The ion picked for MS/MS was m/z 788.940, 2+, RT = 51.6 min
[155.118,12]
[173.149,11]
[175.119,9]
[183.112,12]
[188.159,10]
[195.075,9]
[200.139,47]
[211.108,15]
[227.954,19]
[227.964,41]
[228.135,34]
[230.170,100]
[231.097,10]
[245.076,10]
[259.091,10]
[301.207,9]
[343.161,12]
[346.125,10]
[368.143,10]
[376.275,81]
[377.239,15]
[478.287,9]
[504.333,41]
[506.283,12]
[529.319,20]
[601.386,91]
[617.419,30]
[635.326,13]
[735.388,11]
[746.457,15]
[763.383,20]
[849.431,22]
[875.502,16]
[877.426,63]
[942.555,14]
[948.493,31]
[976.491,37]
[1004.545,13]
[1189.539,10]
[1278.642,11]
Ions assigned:
- 376.275: y1
- 504.333: y2
- 601.386: y3
- 942.555: y6
- 377.239: b1
- 506.283: b2
- 635.326: b3
- 763.383: b4
- 877.426: b5
- 976.491: b6
- 478.287: a2
- 735.388: a4
- 849.431: a5
- 948.493: a6
- 231.097: internal-EE-CO
- 259.091: internal-EE
- 230.170: cleaved tag
Best match: (+229.16)-FEEQNVPQK(+229.16) 99%
Modified residues: a TMT 6/10/11-plex tag on the N-terminus and a TMT 6/10/11-plex tag on K9
Backbone bonds with an ion: 8 of 8
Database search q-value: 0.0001
Taxon: Drosophila melanogaster
Measured neutral mass: 1575.865 Da
Stretches of unproven order: none

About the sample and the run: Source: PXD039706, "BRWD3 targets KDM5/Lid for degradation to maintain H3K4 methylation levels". In terms of species, the sample is from Drosophila melanogaster. Sample details: material: embryos; time: 18-24 h after egg laying; extract: anti-HA immunoprecipitation; mixed conditions: BRWD3-HA IP and Oregon-R control IP, 3 replicates each. Digestion enzyme: trypsin. The fragmentation method was HCD, and the measurements were made on Orbitrap Fusion.